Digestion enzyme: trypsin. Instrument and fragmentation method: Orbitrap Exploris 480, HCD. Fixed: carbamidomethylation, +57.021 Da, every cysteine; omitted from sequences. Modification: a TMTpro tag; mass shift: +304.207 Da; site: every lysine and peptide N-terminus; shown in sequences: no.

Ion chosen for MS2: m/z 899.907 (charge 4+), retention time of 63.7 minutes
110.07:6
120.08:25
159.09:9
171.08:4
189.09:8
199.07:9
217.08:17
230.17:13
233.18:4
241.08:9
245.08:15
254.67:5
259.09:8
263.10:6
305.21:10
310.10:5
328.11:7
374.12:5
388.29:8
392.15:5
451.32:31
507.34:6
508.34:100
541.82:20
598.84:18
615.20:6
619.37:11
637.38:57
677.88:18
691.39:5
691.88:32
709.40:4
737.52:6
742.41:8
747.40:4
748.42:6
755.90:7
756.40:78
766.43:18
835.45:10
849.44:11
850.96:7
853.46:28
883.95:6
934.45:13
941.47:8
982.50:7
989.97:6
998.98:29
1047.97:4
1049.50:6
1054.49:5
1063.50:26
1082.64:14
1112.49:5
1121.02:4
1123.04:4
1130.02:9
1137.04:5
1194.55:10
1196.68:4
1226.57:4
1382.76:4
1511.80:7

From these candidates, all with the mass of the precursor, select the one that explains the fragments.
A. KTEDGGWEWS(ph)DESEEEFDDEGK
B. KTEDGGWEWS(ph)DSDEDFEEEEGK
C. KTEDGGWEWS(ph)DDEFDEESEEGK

(C)
Number of matched b and y ions: 14 for A, 15 for B and 20 for C.

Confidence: secure, 99%
Peak annotations:
ion	m/z
y2	508.34
b8^2	756.40
y3	637.38
b7^2	691.88
y1	451.32
b12-98^2	998.98
y5	853.46
b13-98^2	1063.50
Imm-F	120.08
b4^2	541.82
b6^2	598.84
y4	766.43
int(ES)	217.08
int(ED)	245.08
b4	1082.64
y3-18	619.37
b9^2	849.44
y5-18	835.45
b15-98^2	1194.55
whole tag	305.21
Imm-W	159.09
int(ES-18)	199.07
int(EE-18)	241.08
b11-98^2	941.47
int(ES-28)	189.09
int(EE)	259.09
b8	1511.80
y6	982.50
b10-98^2	883.95
int(FD)	263.10
y4-18	748.42
b1	737.52
int(DEF)	392.15
y2^2	254.67
b14-98^2	1137.04
b13^2	1112.49
int(DEE)	374.12
b12^2	1047.97
b7	1382.76
b8-18^2	747.40
b6	1196.68
y8	1226.57